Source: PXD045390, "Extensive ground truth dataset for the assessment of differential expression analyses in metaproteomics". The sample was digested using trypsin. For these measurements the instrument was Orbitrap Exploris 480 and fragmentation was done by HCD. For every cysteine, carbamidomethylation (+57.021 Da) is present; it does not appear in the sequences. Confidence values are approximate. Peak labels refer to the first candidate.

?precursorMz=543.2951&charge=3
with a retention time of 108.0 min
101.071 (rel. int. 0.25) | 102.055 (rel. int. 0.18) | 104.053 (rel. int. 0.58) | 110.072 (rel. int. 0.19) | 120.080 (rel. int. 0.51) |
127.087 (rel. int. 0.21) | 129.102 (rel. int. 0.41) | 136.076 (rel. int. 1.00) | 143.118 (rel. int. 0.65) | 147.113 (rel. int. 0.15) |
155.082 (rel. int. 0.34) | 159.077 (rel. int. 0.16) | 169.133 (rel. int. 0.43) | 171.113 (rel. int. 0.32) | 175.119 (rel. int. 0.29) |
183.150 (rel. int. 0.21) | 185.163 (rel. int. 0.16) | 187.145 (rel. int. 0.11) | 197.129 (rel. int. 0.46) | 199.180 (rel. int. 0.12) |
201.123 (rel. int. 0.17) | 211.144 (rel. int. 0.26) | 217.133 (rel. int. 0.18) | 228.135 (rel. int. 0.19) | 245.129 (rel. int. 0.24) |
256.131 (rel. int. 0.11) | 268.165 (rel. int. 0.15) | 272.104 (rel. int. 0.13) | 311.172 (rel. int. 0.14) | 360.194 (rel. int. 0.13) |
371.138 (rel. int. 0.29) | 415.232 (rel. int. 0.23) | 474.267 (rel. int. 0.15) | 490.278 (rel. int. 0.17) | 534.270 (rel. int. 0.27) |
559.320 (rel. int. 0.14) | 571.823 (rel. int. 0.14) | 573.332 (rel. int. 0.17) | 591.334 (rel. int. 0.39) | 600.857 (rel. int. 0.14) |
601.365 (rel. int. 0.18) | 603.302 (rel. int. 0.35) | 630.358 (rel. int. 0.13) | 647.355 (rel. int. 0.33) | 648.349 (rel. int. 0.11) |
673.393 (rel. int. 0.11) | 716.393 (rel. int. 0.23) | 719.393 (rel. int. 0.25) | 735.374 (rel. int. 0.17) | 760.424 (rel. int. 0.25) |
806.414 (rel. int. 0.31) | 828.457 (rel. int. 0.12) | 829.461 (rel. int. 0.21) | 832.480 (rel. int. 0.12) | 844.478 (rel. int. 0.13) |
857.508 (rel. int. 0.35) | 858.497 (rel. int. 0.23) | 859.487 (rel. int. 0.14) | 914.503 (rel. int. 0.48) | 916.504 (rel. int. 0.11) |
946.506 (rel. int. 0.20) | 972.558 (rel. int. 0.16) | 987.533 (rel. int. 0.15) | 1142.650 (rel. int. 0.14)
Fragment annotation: 101.071 Q immonium, 104.053 M immonium, 159.077 b2, 175.119 y1, 272.104 b3-H2O, 360.194 y6²⁺, 490.278 y4, 571.823 y10²⁺, 591.334 y5, 719.393 y6, 832.480 y7, 946.506 y8, 1142.650 y10
Best hit: ASMPVPVNIQTAIMR
Probability correct: 0.99
Calculated mass: 1626.8586 Da; Error: +3.0 ppm; Explained intensity: 19%; Order not shown by the fragments: A1-S2, M3-V5, P6-V7, A12-M14